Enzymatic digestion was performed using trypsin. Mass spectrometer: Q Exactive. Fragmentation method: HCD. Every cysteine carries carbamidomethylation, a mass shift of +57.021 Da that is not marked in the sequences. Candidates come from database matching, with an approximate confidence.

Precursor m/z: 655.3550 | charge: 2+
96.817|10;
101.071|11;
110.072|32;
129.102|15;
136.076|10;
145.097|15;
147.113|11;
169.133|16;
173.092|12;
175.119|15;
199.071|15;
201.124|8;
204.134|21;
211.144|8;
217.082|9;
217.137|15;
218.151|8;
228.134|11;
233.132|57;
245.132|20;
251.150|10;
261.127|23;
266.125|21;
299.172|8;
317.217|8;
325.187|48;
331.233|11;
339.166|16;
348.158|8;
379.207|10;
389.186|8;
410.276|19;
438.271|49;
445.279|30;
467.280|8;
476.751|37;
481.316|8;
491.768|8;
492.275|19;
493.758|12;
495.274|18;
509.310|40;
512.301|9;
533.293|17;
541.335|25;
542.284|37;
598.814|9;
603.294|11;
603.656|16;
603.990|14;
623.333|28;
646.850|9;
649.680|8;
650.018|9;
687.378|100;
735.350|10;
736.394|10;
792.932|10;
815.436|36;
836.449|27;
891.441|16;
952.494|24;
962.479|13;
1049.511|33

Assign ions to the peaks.
175.119 y1, 687.378 y7, 815.436 y8, 952.494 y9, 476.751 y9++, 533.293 y10++, 598.814 y11++, 245.132 b2, 495.274 b4, 623.333 b5, 217.137 a2, 467.280 a4, 228.134 internal LGG, 325.187 internal PLGG, 379.207 internal IHQ, 101.071 imm Q, 110.072 imm H

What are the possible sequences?
  IMIHQPLGGTSR, 99%
Probably mixed in: M[Oxidation]ISAGVDSSDLAK [z=2] - 147.113 y1, 218.151 y2, 261.127 b2, 331.233 y3, 348.158 b3, 735.350 y7, 891.441 y9, 962.479 y10, 1049.511 y11